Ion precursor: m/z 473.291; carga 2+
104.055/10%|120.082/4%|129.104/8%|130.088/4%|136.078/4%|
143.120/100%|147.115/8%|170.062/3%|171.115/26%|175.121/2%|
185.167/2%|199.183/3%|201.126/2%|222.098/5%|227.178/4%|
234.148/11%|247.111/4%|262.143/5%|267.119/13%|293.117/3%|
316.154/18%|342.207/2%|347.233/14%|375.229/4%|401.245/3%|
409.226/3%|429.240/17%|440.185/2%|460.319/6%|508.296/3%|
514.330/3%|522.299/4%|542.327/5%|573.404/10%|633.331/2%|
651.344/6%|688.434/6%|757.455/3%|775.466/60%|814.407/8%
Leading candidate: AVSDLLLSK (99%)
Mods: none | Formula: C42H76N10O14 | Matched intensity: 75% | Cleavages seen: 7 of 8 | Species: Leuconostoc gelidum | Neutral mass: 944.567 Da | Stretches of unproven order: A1-V2
Fragment assignments:
m/z 147.12: y1
m/z 234.15: y2
m/z 347.23: y3
m/z 460.32: y4
m/z 573.40: y5
m/z 688.43: y6
m/z 775.47: y7
m/z 171.12: b2
m/z 129.10: y1-H2O
m/z 130.09: y1-NH3
m/z 757.46: y7-H2O
m/z 143.12: a2
m/z 199.18: internal LL-CO
m/z 201.13: internal LS
m/z 227.18: internal LL
m/z 316.15: internal SDL
m/z 342.21: internal DLL
m/z 429.24: internal SDLL
Another precursor seems to contribute: MYEFLDK, 2+, precursor 473.23. Ions: y2 262.14, y3 375.23, y4 522.30, y5 651.34, y6 814.41

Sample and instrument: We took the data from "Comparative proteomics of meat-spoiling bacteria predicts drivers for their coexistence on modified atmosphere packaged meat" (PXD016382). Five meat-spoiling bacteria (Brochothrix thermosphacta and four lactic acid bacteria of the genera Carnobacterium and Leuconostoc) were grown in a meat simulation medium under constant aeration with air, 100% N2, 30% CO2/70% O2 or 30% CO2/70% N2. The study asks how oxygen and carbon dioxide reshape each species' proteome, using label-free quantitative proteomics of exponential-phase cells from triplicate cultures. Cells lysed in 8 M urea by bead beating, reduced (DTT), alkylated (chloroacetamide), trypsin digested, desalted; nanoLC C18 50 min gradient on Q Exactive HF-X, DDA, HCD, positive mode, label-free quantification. Recorded for this sample: material: bacterial cells; medium: meat simulation medium; time: exponential growth phase. The peptides result from digestion with trypsin. Note that the data were acquired on Q Exactive HF-X with HCD fragmentation.